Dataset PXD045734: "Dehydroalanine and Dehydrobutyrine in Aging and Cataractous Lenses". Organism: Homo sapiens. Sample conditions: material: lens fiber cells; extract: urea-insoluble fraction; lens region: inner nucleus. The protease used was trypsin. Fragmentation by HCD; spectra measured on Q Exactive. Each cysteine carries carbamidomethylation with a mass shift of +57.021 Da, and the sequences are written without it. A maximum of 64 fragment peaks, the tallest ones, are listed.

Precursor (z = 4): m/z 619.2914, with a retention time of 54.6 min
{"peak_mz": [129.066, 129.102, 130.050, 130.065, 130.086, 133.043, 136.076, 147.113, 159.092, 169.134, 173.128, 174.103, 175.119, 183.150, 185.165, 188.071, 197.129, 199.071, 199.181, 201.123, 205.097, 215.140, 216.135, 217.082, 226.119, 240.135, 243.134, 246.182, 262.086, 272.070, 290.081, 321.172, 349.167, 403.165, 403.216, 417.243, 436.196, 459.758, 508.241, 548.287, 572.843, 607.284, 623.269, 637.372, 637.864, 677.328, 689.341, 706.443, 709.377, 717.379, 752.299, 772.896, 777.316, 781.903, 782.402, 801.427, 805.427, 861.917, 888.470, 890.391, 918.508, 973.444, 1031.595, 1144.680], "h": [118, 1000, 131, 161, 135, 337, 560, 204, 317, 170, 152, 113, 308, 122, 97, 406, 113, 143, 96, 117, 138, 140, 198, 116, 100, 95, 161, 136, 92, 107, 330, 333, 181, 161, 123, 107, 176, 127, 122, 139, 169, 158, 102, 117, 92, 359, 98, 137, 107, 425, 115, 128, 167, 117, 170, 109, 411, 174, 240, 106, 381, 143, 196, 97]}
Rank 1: SKYEN[+0.9840]ECECQ[+0.9840]LLLKEMLER
Est. probability: 95%
PTMs: deamidation on N5 and deamidation on Q10
Monoisotopic mass: 2473.1175 Da
Intensity explained: 40%
Cleavages seen: 14 of 18
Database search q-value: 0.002
Neutral mass: 2473.136 Da
Fragment annotation: {"Imm-Y": 136.076, "y11^2": 717.379, "y6": 805.427, "y7": 918.508, "y5": 677.328, "Imm-C(cam)": 133.043, "y1": 175.119, "b2": 216.135, "y8": 1031.595, "y13^2": 861.917, "y12^2 M+1": 782.402, "y9^2": 572.843, "int CQ[+0.9840]L": 403.165, "y4": 548.287, "y12-18^2": 772.896, "y7^2": 459.758, "y6^2": 403.216, "b4": 508.241, "y12^2": 781.903, "y3": 417.243, "b5": 623.269, "y9": 1144.680}